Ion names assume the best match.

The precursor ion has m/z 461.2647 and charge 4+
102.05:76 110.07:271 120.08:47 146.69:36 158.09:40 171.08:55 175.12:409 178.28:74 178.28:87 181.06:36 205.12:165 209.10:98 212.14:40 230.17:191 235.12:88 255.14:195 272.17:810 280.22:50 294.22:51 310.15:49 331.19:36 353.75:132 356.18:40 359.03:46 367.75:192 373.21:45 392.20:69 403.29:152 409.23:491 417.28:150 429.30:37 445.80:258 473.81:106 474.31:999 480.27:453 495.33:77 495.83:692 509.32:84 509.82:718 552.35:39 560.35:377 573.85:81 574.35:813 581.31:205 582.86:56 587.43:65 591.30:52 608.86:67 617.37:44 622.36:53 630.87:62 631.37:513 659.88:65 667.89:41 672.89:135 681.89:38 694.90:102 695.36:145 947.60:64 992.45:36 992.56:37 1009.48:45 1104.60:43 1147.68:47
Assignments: 175.12 (y1), 272.17 (y2), 409.23 (y3), 205.12 (y3 2+), 480.27 (y4), 581.31 (y5), 695.36 (y6), 1009.48 (y10), 587.43 (b1), 294.22 (b1 2+), 367.75 (b2 2+), 417.28 (b3 2+), 445.80 (b4 2+), 947.60 (b5), 474.31 (b5 2+), 509.82 (b6 2+), 1147.68 (b7), 574.35 (b7 2+), 631.37 (b8 2+), 681.89 (b9 2+), 158.09 (y1-NH3), 255.14 (y2-NH3), 392.20 (y3-NH3), 992.45 (y10-NH3), 622.36 (b8-H2O 2+), 672.89 (b9-H2O 2+), 209.10 (int AH), 235.12 (int HP), 310.15 (int TAH), 102.05 (immonium E), 110.07 (immonium H), 120.08 (immonium F), 230.17 (cleaved tag)
Shortlist:
- [+229.1629]-K[+229.1629]FVGGAENTAHPR	very strong, 99%
Modified residues: a TMT 6/10/11-plex tag on the N-terminus and a TMT 6/10/11-plex tag on K1
Elemental formula: C76[13C]8H134N22[15N]2O22
Calculated mass: 1841.0314 Da
Bond coverage: 12 of 12
Source protein: Insulin like growth factor binding protein 5 (IGFBP5, A0A8C0P225)
Location: 179-191
Neutral mass: 1841.030 Da
Cleavage: one end was not made by the enzyme
Order not fixed by the main ion series: none

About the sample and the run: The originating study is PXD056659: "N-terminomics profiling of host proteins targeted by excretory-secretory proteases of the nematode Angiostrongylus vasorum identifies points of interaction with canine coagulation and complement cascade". The study's record names Canis lupus familiaris and Angiostrongylus vasorum. Recorded for this sample: material: serum; health: healthy; tmt channels: Angiostrongylus vasorum ESP-treated and PBS control, 5 dogs each; extract: post-polymer N-terminal peptides (TAILS). The protease here was trypsin. Precursors were fragmented using HCD; instrument: Orbitrap Fusion Lumos.